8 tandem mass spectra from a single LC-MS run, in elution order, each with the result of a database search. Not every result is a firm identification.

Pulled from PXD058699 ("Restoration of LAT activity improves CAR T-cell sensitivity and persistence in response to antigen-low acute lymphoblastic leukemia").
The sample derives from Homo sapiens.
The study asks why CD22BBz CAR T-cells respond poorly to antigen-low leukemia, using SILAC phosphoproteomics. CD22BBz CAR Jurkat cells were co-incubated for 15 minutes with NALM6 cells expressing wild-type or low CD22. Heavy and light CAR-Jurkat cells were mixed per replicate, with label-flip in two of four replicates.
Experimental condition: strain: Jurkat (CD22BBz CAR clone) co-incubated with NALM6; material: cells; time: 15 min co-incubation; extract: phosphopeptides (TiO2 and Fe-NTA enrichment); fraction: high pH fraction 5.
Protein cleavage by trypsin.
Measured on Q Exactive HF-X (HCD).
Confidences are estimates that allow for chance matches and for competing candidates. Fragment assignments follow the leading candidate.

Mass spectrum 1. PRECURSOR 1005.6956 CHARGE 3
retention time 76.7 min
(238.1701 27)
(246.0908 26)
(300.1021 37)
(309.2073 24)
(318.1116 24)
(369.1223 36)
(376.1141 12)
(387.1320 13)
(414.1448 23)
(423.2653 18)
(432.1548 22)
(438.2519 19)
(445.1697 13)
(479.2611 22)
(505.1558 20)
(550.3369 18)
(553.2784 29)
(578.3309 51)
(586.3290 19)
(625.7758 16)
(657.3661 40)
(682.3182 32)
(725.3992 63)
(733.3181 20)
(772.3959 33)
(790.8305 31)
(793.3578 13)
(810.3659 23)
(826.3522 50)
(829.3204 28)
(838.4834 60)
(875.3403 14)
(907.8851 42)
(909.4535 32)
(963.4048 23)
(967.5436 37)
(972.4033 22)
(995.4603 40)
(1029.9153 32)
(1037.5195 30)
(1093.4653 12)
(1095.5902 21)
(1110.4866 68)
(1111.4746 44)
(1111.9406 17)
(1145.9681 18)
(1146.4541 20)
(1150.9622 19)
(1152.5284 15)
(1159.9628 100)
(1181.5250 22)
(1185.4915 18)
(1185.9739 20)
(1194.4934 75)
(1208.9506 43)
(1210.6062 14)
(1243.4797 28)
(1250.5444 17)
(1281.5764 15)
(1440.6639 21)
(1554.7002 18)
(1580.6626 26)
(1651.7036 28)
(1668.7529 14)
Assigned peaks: {"y3 +LER[Label:13C(6)]": 423.27, "y4 +Y": 586.33, "y5 +A": 657.37, "y6 +D": 772.40, "y7 +H": 909.45, "y8 +Q": 1037.52, "y9 +D": 1152.53, "y10 +E": 1281.58, "y14^2": 875.34, "b3 +EGM": 318.11, "b4 +N": 432.15, "y12-H3PO4^2": 733.32, "y13-H3PO4": 1580.66, "y13-H3PO4^2": 790.83, "y14-H3PO4": 1651.70, "y14-H3PO4^2": 826.35, "y15-H3PO4^2": 907.89, "y16-H3PO4^2": 972.40, "y17-H3PO4^2": 1029.92, "y20-H3PO4^2": 1243.48, "b3-H2O": 300.10, "b4-H2O": 414.14}
Best hit: EGMNPS[Phospho]YDEYADS[Phospho]DEDQHDAYLER[Label:13C(6)]
Estimated probability: 85%
Other contenders: EGMNPSY[Phospho]DEYADS[Phospho]DEDQHDAYLER[Label:13C(6)] (confidence 10%)

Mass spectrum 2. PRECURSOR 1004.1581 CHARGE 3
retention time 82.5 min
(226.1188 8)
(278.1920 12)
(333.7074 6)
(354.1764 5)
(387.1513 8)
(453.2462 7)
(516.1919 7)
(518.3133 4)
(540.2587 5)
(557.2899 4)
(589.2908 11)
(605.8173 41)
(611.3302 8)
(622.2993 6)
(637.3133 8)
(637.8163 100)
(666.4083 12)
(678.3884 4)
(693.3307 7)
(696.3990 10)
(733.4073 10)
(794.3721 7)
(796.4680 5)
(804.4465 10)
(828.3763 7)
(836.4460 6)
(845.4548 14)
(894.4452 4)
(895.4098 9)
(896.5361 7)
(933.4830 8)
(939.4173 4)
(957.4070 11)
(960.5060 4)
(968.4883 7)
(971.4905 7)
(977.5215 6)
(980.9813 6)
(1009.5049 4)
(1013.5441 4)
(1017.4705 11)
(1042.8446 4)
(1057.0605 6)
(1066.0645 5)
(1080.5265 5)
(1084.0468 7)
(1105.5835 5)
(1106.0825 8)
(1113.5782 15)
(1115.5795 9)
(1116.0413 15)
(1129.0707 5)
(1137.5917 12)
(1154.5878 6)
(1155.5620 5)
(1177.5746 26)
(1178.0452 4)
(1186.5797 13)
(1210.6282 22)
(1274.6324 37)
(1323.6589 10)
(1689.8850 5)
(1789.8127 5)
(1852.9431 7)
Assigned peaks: {"y2 +PR[Label:13C(6)]": 278.19, "y5 +PER[Label:13C(6)]": 666.41, "y5^2": 333.71, "y18^2": 1017.47, "y21^2 +PQL": 1186.58, "b5": 540.26, "b9": 977.52, "y18-H3PO4^2": 968.49, "y21-H3PO4^2": 1137.59, "y21-H2O^2": 1177.57, "y21-NH3^2": 1178.05, "b6-NH3": 622.30, "b9-NH3": 960.51, "b11-NH3": 1154.59, "precursor-H3PO4^3": 971.49, "internal-PQGA": 354.18, "internal-PQGAV": 453.25}
Best hit: WPQGAVPQLPPSAPATSEM[Oxidation]TTT[Phospho]PER[Label:13C(6)]PR[Label:13C(6)]
Estimated probability: 30%
Other contenders: WPQGAVPQLPPSAPATS[Phospho]EM[Oxidation]TTTPER[Label:13C(6)]PR[Label:13C(6)] (confidence 10%); WPQGAVPQLPPS[Phospho]APATSEM[Oxidation]TTTPER[Label:13C(6)]PR[Label:13C(6)] (confidence 5%); WPQGAVPQLPPSAPATSEM[Oxidation]T[Phospho]TTPER[Label:13C(6)]PR[Label:13C(6)] (confidence 5%); something else (confidence 50%)

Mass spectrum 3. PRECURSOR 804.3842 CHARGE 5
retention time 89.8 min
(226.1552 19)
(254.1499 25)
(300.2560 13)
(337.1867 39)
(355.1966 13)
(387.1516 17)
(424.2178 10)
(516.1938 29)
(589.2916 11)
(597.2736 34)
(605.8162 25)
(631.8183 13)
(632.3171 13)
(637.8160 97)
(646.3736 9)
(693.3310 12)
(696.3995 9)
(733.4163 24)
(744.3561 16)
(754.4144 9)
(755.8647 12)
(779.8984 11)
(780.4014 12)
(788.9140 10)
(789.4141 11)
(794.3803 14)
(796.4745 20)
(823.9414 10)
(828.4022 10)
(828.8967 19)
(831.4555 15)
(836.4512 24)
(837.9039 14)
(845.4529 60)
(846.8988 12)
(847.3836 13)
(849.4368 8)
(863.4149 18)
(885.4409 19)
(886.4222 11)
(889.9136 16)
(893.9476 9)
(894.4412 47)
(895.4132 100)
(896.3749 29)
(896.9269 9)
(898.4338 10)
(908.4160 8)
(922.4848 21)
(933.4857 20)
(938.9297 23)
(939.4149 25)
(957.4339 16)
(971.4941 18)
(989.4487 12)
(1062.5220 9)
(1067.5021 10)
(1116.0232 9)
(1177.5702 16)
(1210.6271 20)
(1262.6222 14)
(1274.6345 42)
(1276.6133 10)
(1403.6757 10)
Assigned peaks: {"y5": 646.37, "y6 +S": 733.42, "y8 +EA": 933.49, "y10 +PM[Oxidation]": 1177.57, "y10^2": 589.29, "y11 +P": 1274.63, "y11^2": 637.82, "y12 +E": 1403.68, "y15^2 +SSD": 846.90, "y16^2 +P": 895.41, "y16^3": 597.27, "y17^2 +S": 938.93, "y18^2 +T": 989.45, "y20^2 +GV": 1067.50, "y21^2 +P": 1116.02, "y21^3": 744.36, "b14^2": 837.90, "b15^2 +I": 894.44, "b17^2 +PG": 971.49, "y9-H2O": 1062.52, "y11-CH4SO": 1210.63, "y11-CH4SO^2": 605.82, "y16-CH4SO^2": 863.41, "y24-H2O^2": 1262.62, "b6-H2O": 693.33, "b7-H3PO4": 794.38, "b14-H3PO4^2": 788.91, "b14-H2O^2": 828.90, "b15-H3PO4^2": 845.45, "b15-H2O^2": 885.44, "b17-H3PO4^2": 922.48, "internal-PGV": 254.15, "internal-PGVT": 355.20, "internal-PSSD": 387.15, "internal-PSSDE": 516.19, "b14-H3PO4^2 iso1": 789.41}
Best hit: NS[Phospho]PVTK[Label:2H(4)]T[Phospho]PPR[Label:13C(6)]DLPTIPGVTSPSSDEPPM[Oxidation]EASQSHLR[Label:13C(6)]
Estimated probability: 50%
Other contenders: NS[Phospho]PVT[Phospho]K[Label:2H(4)]TPPR[Label:13C(6)]DLPTIPGVTSPSSDEPPM[Oxidation]EASQSHLR[Label:13C(6)] (confidence 30%); something else (confidence 20%)

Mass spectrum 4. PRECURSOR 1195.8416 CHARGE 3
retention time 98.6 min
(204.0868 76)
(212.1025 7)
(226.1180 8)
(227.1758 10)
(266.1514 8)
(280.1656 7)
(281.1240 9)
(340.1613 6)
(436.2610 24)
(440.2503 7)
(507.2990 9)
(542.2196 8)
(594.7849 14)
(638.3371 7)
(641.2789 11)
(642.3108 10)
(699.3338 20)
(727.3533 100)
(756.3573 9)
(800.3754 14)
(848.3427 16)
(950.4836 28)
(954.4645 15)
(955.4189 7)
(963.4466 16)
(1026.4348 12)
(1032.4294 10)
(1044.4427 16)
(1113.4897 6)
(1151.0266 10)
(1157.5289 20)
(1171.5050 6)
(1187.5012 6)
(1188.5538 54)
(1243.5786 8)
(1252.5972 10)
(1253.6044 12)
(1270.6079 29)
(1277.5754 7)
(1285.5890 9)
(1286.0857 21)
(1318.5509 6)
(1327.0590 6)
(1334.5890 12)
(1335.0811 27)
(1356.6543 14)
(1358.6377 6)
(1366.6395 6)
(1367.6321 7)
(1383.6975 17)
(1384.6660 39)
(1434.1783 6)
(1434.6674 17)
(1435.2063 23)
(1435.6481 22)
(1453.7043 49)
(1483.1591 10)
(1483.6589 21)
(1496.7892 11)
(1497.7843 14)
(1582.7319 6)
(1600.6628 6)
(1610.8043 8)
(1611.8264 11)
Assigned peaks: {"y5": 642.31, "y6 +G": 699.33, "y7 +T": 800.38, "y8 +Y": 963.45, "y10 +PQ": 1188.55, "y10^2": 594.78, "y12 +PA": 1356.65, "y13 +P": 1453.70, "y13^2": 727.35, "y14 +E": 1582.73, "y22^2": 1151.03, "y25-H3PO4^2": 1277.58, "b8-H2O": 756.36, "b12-H3PO4": 1187.50, "internal-PPA": 266.15}
Best hit: QASTGSELC[Carbamidomethyl]S[Phospho]PSPGSGSFGEEPPAPQYTGPFC[Carbamidomethyl]GR[Label:13C(6)]
Estimated probability: 40%
Other contenders: QASTGSELC[Carbamidomethyl]SPS[Phospho]PGSGSFGEEPPAPQYTGPFC[Carbamidomethyl]GR[Label:13C(6)] (confidence 20%); QAS[Phospho]TGSELC[Carbamidomethyl]SPSPGSGSFGEEPPAPQYTGPFC[Carbamidomethyl]GR[Label:13C(6)] (confidence 10%); QASTGS[Phospho]ELC[Carbamidomethyl]SPSPGSGSFGEEPPAPQYTGPFC[Carbamidomethyl]GR[Label:13C(6)] (confidence 10%); something else (confidence 20%)

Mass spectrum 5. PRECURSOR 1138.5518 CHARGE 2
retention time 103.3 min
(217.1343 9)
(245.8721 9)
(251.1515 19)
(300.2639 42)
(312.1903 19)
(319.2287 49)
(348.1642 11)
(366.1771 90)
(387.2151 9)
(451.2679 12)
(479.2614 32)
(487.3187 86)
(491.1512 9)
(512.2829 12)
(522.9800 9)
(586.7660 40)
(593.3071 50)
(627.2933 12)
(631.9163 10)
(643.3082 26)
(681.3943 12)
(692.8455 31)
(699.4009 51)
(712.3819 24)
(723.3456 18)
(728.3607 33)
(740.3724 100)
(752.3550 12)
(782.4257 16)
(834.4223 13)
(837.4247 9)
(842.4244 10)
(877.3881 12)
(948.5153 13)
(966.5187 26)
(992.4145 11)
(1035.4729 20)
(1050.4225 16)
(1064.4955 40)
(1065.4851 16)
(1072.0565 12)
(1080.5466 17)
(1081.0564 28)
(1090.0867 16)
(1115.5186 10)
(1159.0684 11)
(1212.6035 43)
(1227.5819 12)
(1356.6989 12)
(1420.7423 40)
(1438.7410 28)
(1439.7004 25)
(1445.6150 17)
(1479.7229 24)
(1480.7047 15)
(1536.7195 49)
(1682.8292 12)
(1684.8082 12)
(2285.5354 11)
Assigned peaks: {"y3 +PAK[Label:2H(4)]": 319.23, "y5 +PA": 487.32, "y7 +PD": 699.40, "y10 +PST[Phospho]": 1064.50, "y14": 1536.72, "b3 +LDH": 366.18, "b4 +I": 479.26, "b5 +N": 593.31, "b6 +F": 740.37, "b7 +P": 837.42, "b10 +VFE": 1212.60, "y7-H2O": 681.39, "y8-H3PO4": 782.43, "y10-H3PO4": 966.52, "y14-H3PO4": 1438.74, "b3-H2O": 348.16, "b6-NH3": 723.35, "b13-H3PO4": 1479.72, "a4": 451.27, "a6": 712.38, "internal-HI": 251.15, "internal-T[Phospho]PDP": 491.15}
Best hit: LDHINFPVFEPST[Phospho]PDPAPAK[Label:2H(4)]
Estimated probability: 90%
Other contenders: LDHINFPVFEPS[Phospho]TPDPAPAK[Label:2H(4)] (confidence 5%)

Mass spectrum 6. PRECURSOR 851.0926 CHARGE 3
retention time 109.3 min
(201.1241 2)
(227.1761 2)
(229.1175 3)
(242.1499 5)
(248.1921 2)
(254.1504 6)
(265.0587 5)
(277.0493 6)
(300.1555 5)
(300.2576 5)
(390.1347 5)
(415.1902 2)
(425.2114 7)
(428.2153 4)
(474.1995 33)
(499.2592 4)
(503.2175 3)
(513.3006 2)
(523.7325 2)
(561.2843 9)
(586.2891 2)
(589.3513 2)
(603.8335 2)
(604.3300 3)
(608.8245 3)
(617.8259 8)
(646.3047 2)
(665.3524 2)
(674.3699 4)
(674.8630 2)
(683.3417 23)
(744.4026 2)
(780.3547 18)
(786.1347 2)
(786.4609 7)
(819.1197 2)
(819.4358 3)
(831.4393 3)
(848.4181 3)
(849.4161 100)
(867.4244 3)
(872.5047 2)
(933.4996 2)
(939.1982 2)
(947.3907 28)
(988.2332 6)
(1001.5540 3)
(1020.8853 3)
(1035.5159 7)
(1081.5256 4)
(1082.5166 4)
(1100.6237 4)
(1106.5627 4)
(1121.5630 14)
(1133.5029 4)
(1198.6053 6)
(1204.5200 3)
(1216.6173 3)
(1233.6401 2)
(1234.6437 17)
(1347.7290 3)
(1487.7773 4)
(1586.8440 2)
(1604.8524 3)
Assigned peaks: {"y5": 499.26, "y6 +S": 586.29, "y7 +P": 683.34, "y9 +PS[Phospho]": 947.39, "y9^2": 474.20, "y10^2 +V": 523.73, "y11 +S": 1133.50, "y12 +A": 1204.52, "b6": 646.30, "b10": 1121.56, "b10^2": 561.28, "b11 +L": 1234.64, "b11^2": 617.83, "b12 +L": 1347.73, "b12^2": 674.37, "b15 +ASV": 1604.85, "y9-H3PO4": 849.42, "y9-H3PO4^2": 425.21, "y11-H3PO4": 1035.52, "y12-H3PO4": 1106.56, "b11-H2O^2": 608.82, "b14-H2O": 1487.78, "b14-H2O^2": 744.40, "b15-H2O": 1586.84, "internal-DL-CO": 201.12, "internal-LL": 227.18, "internal-DL": 229.12, "internal-PS[Phospho]": 265.06}
Best hit: TSNTLEK[Label:2H(4)]DLDLLASVPS[Phospho]PSSSGSR[Label:13C(6)]
Estimated probability: 90%

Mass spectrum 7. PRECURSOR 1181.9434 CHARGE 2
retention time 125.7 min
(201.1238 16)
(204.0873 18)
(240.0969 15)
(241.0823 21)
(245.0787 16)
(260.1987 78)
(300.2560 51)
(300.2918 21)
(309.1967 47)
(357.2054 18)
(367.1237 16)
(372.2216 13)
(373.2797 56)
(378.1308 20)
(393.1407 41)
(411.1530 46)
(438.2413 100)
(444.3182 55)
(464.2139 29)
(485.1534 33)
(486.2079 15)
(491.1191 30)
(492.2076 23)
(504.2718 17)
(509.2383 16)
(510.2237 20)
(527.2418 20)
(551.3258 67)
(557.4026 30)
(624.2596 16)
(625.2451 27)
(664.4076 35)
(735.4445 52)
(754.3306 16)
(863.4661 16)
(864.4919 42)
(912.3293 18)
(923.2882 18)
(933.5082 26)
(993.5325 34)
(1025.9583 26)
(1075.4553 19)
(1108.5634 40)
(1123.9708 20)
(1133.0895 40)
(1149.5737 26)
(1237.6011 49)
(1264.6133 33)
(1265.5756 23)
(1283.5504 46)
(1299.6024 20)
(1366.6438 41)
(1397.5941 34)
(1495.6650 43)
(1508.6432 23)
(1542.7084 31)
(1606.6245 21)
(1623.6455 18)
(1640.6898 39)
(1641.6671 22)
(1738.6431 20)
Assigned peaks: {"y2 +LK": 260.20, "y3 +I": 373.28, "y4 +A": 444.32, "y5 +L": 557.40, "y13": 1623.65, "y14 +D": 1738.64, "y11-H3PO4": 1283.55, "y12-H3PO4": 1397.59, "y13-NH3": 1606.62, "y14-H3PO4": 1640.69, "b5-H3PO4": 527.24}
Best hit: QS[Phospho]ETVDQNS[Phospho]DS[Phospho]DEMLAILK
Estimated probability: 60%
Other contenders: QSET[Phospho]VDQNS[Phospho]DS[Phospho]DEMLAILK (confidence 25%); something else (confidence 15%)

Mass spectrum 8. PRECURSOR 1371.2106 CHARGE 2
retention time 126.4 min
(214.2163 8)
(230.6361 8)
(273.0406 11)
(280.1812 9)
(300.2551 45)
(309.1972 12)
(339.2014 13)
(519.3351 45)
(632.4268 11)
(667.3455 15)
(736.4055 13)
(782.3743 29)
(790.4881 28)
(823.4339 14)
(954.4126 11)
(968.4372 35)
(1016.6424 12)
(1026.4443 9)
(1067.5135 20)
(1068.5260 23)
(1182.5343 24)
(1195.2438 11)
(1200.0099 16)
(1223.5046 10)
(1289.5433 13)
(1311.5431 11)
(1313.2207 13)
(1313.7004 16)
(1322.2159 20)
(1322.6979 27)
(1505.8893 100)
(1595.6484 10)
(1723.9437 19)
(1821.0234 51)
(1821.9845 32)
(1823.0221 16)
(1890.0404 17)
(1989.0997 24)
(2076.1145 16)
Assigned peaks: {"y3 +GAR[Label:13C(6)]": 309.20, "y5 +PI": 519.34, "y6 +L": 632.43, "y8 +GT": 790.49, "y10 +LL": 1016.64, "y15": 1505.89, "y17 +SM": 1723.94, "y18 +P": 1821.02, "y19-H3PO4": 1890.04, "y20-H3PO4": 1989.10, "y21-H3PO4": 2076.11, "b8-H2O": 736.41, "b9-H3PO4": 823.43, "precursor-H3PO4^2": 1322.22, "internal-PLQ": 339.20}
Best hit: GPLQTASVS[Phospho]PSMPFSASLLGTLPIGAR[Label:13C(6)]
Estimated probability: 80%
Other contenders: GPLQTAS[Phospho]VSPSMPFSASLLGTLPIGAR[Label:13C(6)] (confidence 5%)